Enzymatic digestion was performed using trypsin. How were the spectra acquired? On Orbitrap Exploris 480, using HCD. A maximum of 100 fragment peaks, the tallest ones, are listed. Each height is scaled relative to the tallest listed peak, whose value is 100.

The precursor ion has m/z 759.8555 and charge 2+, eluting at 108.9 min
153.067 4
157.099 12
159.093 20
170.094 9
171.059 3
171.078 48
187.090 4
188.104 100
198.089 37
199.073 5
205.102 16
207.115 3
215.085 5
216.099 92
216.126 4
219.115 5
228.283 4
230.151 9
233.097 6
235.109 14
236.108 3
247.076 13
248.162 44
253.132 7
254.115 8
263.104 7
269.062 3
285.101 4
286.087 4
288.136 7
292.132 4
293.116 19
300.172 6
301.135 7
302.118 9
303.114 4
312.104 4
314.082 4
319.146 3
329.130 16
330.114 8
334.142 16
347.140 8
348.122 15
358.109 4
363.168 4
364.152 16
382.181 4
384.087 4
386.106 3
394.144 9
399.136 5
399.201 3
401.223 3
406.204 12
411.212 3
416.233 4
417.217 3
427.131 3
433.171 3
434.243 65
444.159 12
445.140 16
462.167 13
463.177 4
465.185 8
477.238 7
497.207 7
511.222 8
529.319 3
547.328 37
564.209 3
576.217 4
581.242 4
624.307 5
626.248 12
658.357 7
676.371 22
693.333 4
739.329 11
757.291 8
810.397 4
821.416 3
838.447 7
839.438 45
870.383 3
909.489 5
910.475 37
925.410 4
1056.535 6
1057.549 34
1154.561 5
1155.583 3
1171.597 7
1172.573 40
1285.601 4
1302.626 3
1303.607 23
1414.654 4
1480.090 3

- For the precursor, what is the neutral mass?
  M = (m/z − 1.00728) × 2 = 1517.696 Da.

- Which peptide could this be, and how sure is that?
    NTMDFAYQ[Deamidated]LWTK	high, 99%

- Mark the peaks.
  188.104 = a2; 216.099 = b2; 434.243 = y3; 839.438 = y6; 248.162 = y2; 1172.573 = y9; 910.475 = y7; 547.328 = y4; 198.089 = b2-H2O; 1057.549 = y8; 1303.607 = y10; 676.371 = y5; 159.093 = immonium W; 293.116 = int. YQ[Deamidated]; 334.142 = int. DFA; 445.140 = b4-NH3; 364.152 = int. AYQ[Deamidated]; 329.130 = b3-H2O; 205.102 = int. TM-CO; 348.122 = int. TMD; 235.109 = int. AY; 462.167 = b4; 247.076 = int. MD; 444.159 = b4-H2O; 230.151 = y2-H2O; 394.144 = int. MDF; 347.140 = b3; 330.114 = b3-NH3; 511.222 = int. FAYQ[Deamidated]; 465.185 = int. MDFA; 263.104 = int. DF; 477.238 = int. AYQ[Deamidated]L; 288.136 = int. WT; 658.357 = y5-H2O; 497.207 = int. DFAY; 233.097 = int. TM; 300.172 = int. LW; 199.073 = b2-NH3; 219.115 = int. FA; 1154.561 = y9-H2O; 215.085 = int. TM-H2O; 382.181 = int. FAY; 416.233 = y3-H2O; 1285.601 = y10-H2O; 417.217 = y3-NH3; 529.319 = y4-H2O; 319.146 = a3; 821.416 = y6-H2O; 207.115 = int. AY-CO; 411.212 = y6-H2O²⁺; 401.223 = int. LWT

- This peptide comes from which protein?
  Low molecular mass lipoprotein PBMHP-6 (P09334), residues 75 to 86; the same sequence is also encoded elsewhere (other genes: 2).

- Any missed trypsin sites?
  None present.

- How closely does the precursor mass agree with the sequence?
  Error +6.8 ppm vs. calculated m/z 759.8503.